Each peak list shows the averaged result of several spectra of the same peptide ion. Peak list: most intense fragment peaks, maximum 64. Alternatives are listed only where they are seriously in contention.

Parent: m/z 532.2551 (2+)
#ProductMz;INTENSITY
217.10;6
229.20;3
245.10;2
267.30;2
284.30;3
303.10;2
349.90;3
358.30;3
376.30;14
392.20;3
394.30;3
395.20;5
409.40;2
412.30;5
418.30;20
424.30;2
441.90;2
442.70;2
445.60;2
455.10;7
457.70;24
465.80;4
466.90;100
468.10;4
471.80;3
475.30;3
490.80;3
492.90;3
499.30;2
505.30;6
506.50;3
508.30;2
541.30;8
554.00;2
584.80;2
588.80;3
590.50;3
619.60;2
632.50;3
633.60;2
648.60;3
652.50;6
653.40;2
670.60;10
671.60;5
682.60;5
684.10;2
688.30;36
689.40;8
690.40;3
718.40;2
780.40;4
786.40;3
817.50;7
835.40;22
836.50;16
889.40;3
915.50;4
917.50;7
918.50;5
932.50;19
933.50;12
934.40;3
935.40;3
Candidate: MPFFEQHK
Estimated confidence: 99%
Alternatives: nothing close
Modified residues: none
Theoretical neutral mass: 1062.4957 Da
Intensity explained: 68%
Bond coverage: 7 of 7
Protein: Protein/nucleic acid deglycase 1 (hchA, P31658)
Location: 117-124
Marked peaks: 284.30: y(2), 412.30: y(3), 541.30: y(4), 688.30: y(5), 835.40: y(6), 418.30: y(6)++, 932.50: y(7), 466.90: y(7)++, 229.20: b(2), 376.30: b(3), 780.40: b(6), 917.50: b(7), 394.30: y(3)-H2O, 817.50: y(6)-H2O, 915.50: y(7)-NH3, 457.70: y(7)-H2O++, 358.30: b(3)-H2O, 505.30: b(4)-H2O, 689.40: y(5) M+1, 918.50: b(7) M+1, 933.50: y(7) M+1

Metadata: Source organism: Escherichia coli. Precursors were fragmented using CID. Low-resolution MS/MS; allow 0.5 m/z on fragment masses.